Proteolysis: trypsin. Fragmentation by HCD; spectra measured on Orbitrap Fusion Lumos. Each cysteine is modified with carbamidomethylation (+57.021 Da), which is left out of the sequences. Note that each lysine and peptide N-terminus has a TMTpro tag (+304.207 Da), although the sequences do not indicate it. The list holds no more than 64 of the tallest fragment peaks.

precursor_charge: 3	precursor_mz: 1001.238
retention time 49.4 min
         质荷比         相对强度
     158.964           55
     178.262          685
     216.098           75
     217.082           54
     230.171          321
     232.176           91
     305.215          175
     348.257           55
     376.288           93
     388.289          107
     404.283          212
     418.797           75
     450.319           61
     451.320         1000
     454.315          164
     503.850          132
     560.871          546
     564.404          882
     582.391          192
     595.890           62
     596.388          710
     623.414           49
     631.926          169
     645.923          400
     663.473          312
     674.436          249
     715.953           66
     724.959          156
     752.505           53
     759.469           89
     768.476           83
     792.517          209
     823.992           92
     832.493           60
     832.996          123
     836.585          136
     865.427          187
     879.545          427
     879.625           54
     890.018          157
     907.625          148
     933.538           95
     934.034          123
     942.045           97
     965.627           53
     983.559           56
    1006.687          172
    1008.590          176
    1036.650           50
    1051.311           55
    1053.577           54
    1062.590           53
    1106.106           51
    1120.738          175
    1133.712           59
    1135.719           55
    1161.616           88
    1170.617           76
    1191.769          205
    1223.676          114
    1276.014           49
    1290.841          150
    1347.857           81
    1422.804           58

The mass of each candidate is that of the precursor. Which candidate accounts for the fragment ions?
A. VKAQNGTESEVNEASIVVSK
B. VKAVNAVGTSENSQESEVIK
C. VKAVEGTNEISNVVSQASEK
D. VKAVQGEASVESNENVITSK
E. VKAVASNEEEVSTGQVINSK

Candidate B, VKAVNAVGTSENSQESEVIK. b and y ion matches: 6 for A, 27 for B, 9 for C, 10 for D and 8 for E.

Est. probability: 99%
Peaks accounted for: 451.320 [y1] | 564.404 [y2] | 663.473 [y3] | 792.517 [y4] | 879.545 [y5] | 1008.590 [y6] | 1223.676 [y8] | 404.283 [b1] | 836.585 [b2] | 418.797 [b2(2+)] | 907.625 [b3] | 454.315 [b3(2+)] | 1006.687 [b4] | 503.850 [b4(2+)] | 1120.738 [b5] | 560.871 [b5(2+)] | 1191.769 [b6] | 596.388 [b6(2+)] | 1290.841 [b7] | 645.923 [b7(2+)] | 1347.857 [b8] | 674.436 [b8(2+)] | 724.959 [b9(2+)] | 768.476 [b10(2+)] | 832.996 [b11(2+)] | 890.018 [b12(2+)] | 933.538 [b13(2+)] | 715.953 [b9-H2O(2+)] | 759.469 [b10-H2O(2+)] | 823.992 [b11-H2O(2+)] | 1053.577 [b15-NH3(2+)] | 1161.616 [b17-NH3(2+)] | 376.288 [a1] | 879.625 [a3] | 216.098 [int(SQ)] | 217.082 [int(SE)] | 305.215 [whole tag] | 934.034 [b13(2+) iso1]